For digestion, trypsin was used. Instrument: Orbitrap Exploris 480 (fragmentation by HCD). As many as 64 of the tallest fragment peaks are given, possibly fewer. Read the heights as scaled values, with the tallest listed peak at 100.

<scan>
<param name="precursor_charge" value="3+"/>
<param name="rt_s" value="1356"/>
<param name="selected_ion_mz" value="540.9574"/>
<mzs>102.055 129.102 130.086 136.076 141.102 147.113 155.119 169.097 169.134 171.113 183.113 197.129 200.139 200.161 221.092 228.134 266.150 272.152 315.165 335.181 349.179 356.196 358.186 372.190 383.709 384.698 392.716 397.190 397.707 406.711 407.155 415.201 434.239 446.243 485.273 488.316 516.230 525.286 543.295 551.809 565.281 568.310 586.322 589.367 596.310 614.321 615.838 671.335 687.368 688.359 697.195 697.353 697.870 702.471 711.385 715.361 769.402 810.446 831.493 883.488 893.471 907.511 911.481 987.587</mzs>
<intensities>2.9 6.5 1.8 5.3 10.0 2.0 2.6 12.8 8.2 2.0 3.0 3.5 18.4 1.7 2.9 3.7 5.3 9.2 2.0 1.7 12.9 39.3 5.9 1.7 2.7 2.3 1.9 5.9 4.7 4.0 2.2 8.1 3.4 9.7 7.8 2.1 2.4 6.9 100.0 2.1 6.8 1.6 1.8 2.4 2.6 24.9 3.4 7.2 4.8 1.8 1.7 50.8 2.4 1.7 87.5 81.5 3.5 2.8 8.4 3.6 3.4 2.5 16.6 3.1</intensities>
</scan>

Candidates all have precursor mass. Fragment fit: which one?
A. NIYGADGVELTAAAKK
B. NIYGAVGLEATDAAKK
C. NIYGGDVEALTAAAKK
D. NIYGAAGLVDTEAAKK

Choice A (NIYGADGVELTAAAKK).

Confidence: 99%
Annotated peaks: 543.295 is y11-NH3++ | 200.139 is a2 | 831.493 is y8 | 129.102 is y1-H2O | 136.076 is Imm-Y | 228.134 is b2 | 615.838 is y13++ | 987.587 is y10 | 102.055 is Imm-E | 589.367 is y6 | 407.155 is YGAD internal | 488.316 is y5 | 551.809 is y11++ | 147.113 is y1 | 688.359 is y14-H2O++ | 130.086 is y1-NH3
Apparently also in the isolation window: KADGLETPVPAPPAMK, 3+, precursor 541.29. Ions: 315.165 is b3 | 372.190 is b4 | 446.243 is y4 | 485.273 is b5 | 711.385 is y7 | 715.361 is b7 | 907.511 is y9 | 911.481 is b9